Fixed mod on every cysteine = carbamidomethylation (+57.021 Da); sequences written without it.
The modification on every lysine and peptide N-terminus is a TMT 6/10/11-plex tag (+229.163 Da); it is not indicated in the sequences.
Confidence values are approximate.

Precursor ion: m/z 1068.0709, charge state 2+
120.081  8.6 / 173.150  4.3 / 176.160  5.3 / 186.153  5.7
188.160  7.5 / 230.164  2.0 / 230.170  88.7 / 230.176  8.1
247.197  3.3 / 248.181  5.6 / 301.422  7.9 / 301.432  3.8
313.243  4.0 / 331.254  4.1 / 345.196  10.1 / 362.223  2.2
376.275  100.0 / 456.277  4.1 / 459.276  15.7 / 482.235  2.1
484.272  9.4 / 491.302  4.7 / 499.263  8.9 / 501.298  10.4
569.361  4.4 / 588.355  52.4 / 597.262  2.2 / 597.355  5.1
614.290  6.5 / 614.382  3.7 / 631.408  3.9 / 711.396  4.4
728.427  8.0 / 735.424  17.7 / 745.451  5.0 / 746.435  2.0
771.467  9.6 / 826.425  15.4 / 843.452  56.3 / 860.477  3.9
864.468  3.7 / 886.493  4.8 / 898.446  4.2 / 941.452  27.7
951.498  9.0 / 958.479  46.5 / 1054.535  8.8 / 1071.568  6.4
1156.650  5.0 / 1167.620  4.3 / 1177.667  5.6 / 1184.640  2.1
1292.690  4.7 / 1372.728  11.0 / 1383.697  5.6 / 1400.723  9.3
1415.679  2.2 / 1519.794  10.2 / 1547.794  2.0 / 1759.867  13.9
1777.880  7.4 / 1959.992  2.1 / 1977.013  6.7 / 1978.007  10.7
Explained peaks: 376.28 is y1, 230.17 is intact tag, 843.45 is b5, 588.36 is y3, 958.48 is b6, 941.45 is b6-17, 735.42 is y4, 826.43 is b5-17, 1759.87 is b13, 1372.73 is a10, 501.30 is b2, 1519.79 is a11, 345.20 is b1, 484.27 is b2-17, 1400.72 is b10, 951.50 is y6, 499.26 is internal-RIND, 1054.54 is b7-17, 120.08 is imm. F, 728.43 is b4, 1071.57 is b7, 1383.70 is b10-17, 1177.67 is y8, 597.36 is b3-17, 1156.65 is a8, 1292.69 is y9, 491.30 is y2, 711.40 is b4-17, 1167.62 is b8-17, 864.47 is y5, 614.38 is b3, 1184.64 is b8, 1547.79 is b11
Proposed peptide: DRINDDLISEFPDK 99%
PTMs: only the fixed ones; Formula: C88[13C]8H153N21[15N]2O31; Share of listed intensity explained: 78%; Bond coverage: 13 of 13; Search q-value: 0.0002; Organism: Mus musculus; Order not shown by the fragments: none

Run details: Organism of origin: Mus musculus. Experimental condition: run type: fraction series; material: hippocampus; time: 12 months of age; extract: RIPA-insoluble fraction (8 M urea, 2% SDS); tmt mix: wild type and N40K transgenic; fraction: 30. Protein cleavage by trypsin. Note that the data were acquired on Q Exactive HF with HCD fragmentation.